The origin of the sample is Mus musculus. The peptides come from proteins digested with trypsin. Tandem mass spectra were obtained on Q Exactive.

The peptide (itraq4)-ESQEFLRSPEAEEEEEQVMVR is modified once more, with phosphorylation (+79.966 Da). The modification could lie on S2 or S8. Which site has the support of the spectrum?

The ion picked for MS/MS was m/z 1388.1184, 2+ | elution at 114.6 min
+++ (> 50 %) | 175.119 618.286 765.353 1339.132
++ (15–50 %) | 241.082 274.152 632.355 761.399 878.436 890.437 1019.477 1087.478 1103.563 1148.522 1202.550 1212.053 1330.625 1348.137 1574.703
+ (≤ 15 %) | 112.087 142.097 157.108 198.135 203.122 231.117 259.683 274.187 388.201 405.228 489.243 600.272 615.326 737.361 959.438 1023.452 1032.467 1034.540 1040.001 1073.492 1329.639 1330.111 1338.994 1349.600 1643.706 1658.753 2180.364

Agreement with b4 at 618.286, b5 at 765.353 and b6 at 878.436 is found for S8 but not for S2. (itraq4)-ESQEFLRS(ph)PEAEEEEEQVMVR, with S8 as the site.

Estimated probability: 0.99
Fragment assignments:
* 112.087 = Imm-R-NH3
* 157.108 = y1-H2O
* 175.119 = y1
* 203.122 = internal-VM-CO
* 231.117 = internal-VM
* 274.152 = b1
* 274.187 = y2
* 388.201 = y3-NH3
* 405.228 = y3
* 489.243 = b3
* 600.272 = b4-H2O
* 615.326 = y5-NH3
* 618.286 = b4
* 632.355 = y5
* 737.361 = a5
* 761.399 = y6
* 765.353 = b5
* 878.436 = b6
* 890.437 = y7
* 1019.477 = y8
* 1023.452 = b16-H3PO4++
* 1034.540 = b7
* 1087.478 = b17-H3PO4++
* 1103.563 = b8-H3PO4
* 1148.522 = y9
* 1202.550 = b19-H3PO4++
* 1339.132 = prec-H3PO4++
* 1574.703 = y13